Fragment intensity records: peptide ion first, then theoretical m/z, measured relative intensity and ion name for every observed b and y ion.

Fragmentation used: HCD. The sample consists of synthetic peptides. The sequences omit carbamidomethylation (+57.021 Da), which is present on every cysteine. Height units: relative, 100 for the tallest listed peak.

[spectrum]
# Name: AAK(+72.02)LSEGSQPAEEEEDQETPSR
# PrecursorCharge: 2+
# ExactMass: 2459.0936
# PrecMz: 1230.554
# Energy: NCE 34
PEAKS
175.119:8% <y1>
343.198:88% <b3>
359.204:31% <y3>
456.282:11% <b4>
460.251:15% <y4>
717.353:25% <y6>
832.380:12% <y7>
1219.507:20% <y10>
1516.640:100% <y13>
1788.752:22% <y16>

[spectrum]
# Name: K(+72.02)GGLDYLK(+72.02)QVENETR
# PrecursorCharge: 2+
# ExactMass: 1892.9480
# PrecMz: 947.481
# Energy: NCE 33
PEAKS
175.119:23% <y1>
258.145:16% <b2>
276.167:23% <y2>
315.166:72% <b3>
405.209:6% <y3>
428.250:13% <b4>
519.252:27% <y4>
543.277:28% <b5>
648.295:38% <y5>
706.341:7% <b6>
747.363:40% <y6>
819.425:7% <b7>
875.422:61% <y7>
1019.541:4% <b8>
1075.538:100% <y8>
1188.622:53% <y9>
1351.685:46% <y10>
1466.712:48% <y11>
1579.796:6% <y12>
1636.818:10% <y13>
1693.839:11% <y14>

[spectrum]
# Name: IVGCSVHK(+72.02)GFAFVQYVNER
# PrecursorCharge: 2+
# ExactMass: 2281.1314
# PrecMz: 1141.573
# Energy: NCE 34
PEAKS
175.119:18% <y1>
213.160:6% <b2>
270.181:3% <b3>
304.162:4% <y2>
418.204:13% <y3>
517.273:10% <y4>
680.336:14% <y5>
808.395:18% <y6>
833.920:19% <y13^2>
907.463:14% <y7>
1010.509:17% <b9>
1054.532:22% <y8>
1125.569:29% <y9>
1272.637:22% <y10>
1329.659:100% <y11>
1529.775:54% <y12>
1666.834:31% <y13>
1765.902:3% <y14>

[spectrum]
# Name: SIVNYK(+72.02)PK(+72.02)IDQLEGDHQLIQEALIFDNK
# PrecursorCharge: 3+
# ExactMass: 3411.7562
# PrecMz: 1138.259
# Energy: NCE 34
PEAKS
147.113:14% <y1>
201.123:93% <b2>
261.156:63% <y2>
300.192:30% <b3>
376.183:34% <y3>
414.235:35% <b4>
523.251:100% <y4>
577.298:39% <b5>
636.335:49% <y5>
749.419:21% <y6>
820.456:23% <y7>
935.471:7% <y16^2>
949.499:17% <y8>
1055.526:8% <b17^2>
1056.042:8% <y18^2>
1077.557:27% <y9>
1113.556:7% <y19^2>
1170.098:7% <y20^2>
1190.642:11% <y10>
1303.726:11% <y11>
1318.682:37% <y22^2>
1418.740:6% <y23^2>
1568.843:10% <y13>

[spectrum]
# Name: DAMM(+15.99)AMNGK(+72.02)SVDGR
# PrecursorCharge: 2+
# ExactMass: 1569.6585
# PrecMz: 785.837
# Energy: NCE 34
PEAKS
175.119:27% <y1>
187.071:19% <b2>
232.140:78% <y2>
318.112:50% <b3>
347.167:29% <y3>
446.236:12% <y4>
465.147:23% <b4>
533.268:49% <y5>
536.184:23% <b5>
733.384:15% <y6>
790.405:60% <y7>
904.448:99% <y8>
1035.489:76% <y9>
1106.526:100% <y10>
1253.561:11% <y11>

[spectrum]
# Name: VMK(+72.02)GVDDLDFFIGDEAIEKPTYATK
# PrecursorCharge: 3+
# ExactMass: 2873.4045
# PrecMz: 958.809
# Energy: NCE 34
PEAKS
147.113:38% <y1>
231.116:10% <b2>
248.160:25% <y2>
319.198:13% <y3>
431.232:30% <b3>
488.254:18% <b4>
523.247:11% <b9^2>
625.835:13% <y11^2>
680.361:100% <y6>
711.859:18% <y13^2>
808.456:19% <y7>
937.499:45% <y8>
1029.525:13% <y18^2>
1050.583:19% <y9>
1121.620:11% <y10>
1146.559:16% <b20^2>
1222.597:21% <y22^2>
1250.663:19% <y11>
1365.690:21% <y12>
1422.711:70% <y13>
1535.795:26% <y14>
1682.864:20% <y15>

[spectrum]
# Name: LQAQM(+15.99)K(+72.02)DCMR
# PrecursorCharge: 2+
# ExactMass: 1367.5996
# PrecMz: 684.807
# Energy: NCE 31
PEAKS
175.119:38% <y1>
242.150:100% <b2>
306.159:5% <y2>
313.187:23% <b3>
441.246:3% <b4>
581.217:1% <y4>
903.424:1% <b7>
1063.455:1% <b8>

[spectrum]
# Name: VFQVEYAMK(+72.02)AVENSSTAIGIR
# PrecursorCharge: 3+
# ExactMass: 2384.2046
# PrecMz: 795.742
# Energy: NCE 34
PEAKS
175.119:24% <y1>
247.144:23% <b2>
288.203:4% <y2>
345.224:37% <y3>
375.203:48% <b3>
458.309:20% <y4>
474.271:8% <b4>
529.346:19% <y5>
584.789:3% <b9^2>
603.314:9% <b5>
630.393:23% <y6>
709.386:2% <y13^2>
717.425:46% <y7>
766.377:11% <b6>
804.457:44% <y8>
837.414:23% <b7>
918.500:81% <y9>
968.455:16% <b8>
1047.543:100% <y10>
1146.611:40% <y11>
1168.571:7% <b9>
1217.648:41% <y12>
1239.608:4% <b10>
1417.765:7% <y13>
1548.805:3% <y14>